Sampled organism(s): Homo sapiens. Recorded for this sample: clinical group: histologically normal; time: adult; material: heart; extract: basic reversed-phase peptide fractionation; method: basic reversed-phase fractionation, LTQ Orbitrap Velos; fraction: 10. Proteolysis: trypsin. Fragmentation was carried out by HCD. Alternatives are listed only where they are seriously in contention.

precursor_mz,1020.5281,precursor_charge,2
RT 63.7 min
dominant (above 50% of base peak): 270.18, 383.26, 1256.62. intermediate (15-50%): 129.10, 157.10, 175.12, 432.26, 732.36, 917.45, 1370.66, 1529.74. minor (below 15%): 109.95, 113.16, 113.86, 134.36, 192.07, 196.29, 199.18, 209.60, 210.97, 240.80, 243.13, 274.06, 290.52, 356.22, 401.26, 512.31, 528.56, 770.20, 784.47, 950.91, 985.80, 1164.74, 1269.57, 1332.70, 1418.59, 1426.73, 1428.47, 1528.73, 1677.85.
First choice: [Carbamyl]-ILIESANPLENAGQDSAVR, 0.99
Modified residues: carbamylation on the N-terminus
Formula: C85H142N26O32
Theoretical neutral mass: 2039.0283 Da
Precursor error: +6.5 ppm
Protein's organism: Homo sapiens
Precursor neutral mass: 2039.042 Da
Order not shown by the fragments: S5-A6, P8-E10, N11-A12, G13-D15, S16-V18
Interpreted peaks:
129.10,a1
157.10,b1
175.12,y1
243.13,int IE
270.18,b2
356.22,int LIE
383.26,b3
432.26,y4
512.31,b4
732.36,y7
917.45,y9
1256.62,y12
1370.66,y13
1528.73,y15
1529.74,y15 M+1